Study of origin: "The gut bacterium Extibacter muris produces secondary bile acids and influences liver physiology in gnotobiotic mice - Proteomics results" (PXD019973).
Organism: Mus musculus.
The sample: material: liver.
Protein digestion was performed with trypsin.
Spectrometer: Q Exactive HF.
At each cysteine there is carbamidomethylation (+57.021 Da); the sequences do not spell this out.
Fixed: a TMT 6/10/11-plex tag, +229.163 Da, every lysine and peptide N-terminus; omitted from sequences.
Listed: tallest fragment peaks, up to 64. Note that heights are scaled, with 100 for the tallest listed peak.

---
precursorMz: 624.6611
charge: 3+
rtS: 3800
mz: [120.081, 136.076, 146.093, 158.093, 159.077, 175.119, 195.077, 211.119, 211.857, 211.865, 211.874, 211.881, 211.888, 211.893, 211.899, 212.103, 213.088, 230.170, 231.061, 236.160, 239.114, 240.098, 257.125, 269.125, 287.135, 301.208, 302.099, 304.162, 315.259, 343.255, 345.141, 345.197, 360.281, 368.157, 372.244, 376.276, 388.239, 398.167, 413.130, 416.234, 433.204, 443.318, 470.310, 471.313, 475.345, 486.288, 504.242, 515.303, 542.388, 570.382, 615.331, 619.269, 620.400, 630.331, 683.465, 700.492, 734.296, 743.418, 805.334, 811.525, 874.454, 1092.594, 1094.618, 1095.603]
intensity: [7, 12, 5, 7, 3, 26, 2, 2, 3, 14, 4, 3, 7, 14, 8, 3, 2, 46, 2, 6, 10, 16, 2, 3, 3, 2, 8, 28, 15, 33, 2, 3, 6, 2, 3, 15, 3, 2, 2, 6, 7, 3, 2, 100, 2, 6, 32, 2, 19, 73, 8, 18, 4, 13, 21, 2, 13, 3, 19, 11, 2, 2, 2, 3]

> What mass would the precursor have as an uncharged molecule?
1870.961 Da; that is (m/z − 1.00728) times 3.

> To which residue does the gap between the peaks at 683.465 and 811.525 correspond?
The residue mass of glutamine (Q) is 128.059, which matches the gap of 128.060.

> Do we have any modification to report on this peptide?
No, none.

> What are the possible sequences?
IQVLQQQADDAEER
Conf.: confident, 99%

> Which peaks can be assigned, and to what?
[(158.093, "y1-NH3"), (175.119, "y1"), (230.170, "tag ion"), (231.061, "internal DD"), (257.125, "internal QQ"), (287.135, "y2-NH3"), (302.099, "internal ADD"), (304.162, "y2"), (315.259, "a1"), (343.255, "b1"), (433.204, "y3"), (443.318, "a2"), (471.313, "b2"), (504.242, "y4"), (542.388, "a3"), (570.382, "b3"), (619.269, "y5"), (683.465, "b4"), (734.296, "y6"), (805.334, "y7"), (811.525, "b5")]

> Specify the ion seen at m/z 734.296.
That's y6 at m/z 734.296, in other words the last 6 residues (DDAEER), charge 1+.

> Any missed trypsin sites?
Missed sites: 0.

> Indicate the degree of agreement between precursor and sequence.
A theoretical m/z of 624.6602 puts the error at +1.4 ppm.

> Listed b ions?
b1, b2, b3, b4 and b5.